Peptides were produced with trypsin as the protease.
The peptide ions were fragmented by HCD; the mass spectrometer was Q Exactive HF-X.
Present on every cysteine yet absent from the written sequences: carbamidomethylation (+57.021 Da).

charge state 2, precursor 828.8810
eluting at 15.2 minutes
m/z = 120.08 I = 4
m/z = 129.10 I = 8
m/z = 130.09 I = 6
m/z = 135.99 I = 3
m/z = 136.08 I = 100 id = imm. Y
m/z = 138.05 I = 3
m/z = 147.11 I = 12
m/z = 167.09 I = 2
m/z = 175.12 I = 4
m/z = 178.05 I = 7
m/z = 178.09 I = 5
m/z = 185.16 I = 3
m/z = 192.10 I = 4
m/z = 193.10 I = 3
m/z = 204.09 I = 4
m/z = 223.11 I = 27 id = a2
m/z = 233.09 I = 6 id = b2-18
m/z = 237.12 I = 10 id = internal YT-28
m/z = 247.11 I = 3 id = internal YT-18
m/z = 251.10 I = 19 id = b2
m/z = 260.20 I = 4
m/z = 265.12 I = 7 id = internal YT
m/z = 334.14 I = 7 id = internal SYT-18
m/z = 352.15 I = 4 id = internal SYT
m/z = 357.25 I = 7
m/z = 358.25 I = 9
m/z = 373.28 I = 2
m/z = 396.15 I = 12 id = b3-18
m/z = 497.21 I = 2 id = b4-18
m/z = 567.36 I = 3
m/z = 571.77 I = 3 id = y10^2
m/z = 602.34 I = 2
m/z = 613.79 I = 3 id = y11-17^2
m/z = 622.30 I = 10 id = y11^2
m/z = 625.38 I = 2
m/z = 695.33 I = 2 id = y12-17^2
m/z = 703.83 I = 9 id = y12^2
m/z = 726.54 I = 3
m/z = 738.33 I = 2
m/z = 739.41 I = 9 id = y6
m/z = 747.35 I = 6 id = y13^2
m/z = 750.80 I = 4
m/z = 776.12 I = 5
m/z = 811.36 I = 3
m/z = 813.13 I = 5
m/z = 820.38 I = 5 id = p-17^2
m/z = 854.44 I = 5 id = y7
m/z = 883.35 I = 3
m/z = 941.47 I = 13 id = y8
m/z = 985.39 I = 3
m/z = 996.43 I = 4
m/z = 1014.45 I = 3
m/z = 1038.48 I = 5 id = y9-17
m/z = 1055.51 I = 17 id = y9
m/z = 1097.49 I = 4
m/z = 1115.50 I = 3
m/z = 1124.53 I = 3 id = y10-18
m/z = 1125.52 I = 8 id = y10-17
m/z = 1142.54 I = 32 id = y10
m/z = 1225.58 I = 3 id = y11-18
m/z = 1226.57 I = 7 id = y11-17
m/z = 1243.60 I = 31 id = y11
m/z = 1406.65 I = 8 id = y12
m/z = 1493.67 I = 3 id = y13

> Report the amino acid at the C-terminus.
Asparagine (N)

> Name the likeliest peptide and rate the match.
YSYTSNSDDHLLKN 99%

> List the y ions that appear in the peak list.
y6, y7, y8, y9, y10, y11, y12 and y13.

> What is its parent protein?
BTB/POZ domain-containing adapter for CUL3-mediated RhoA degradation protein 2 (TNFAIP1, Q13829), residues 169 to 182.

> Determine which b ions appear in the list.
b2.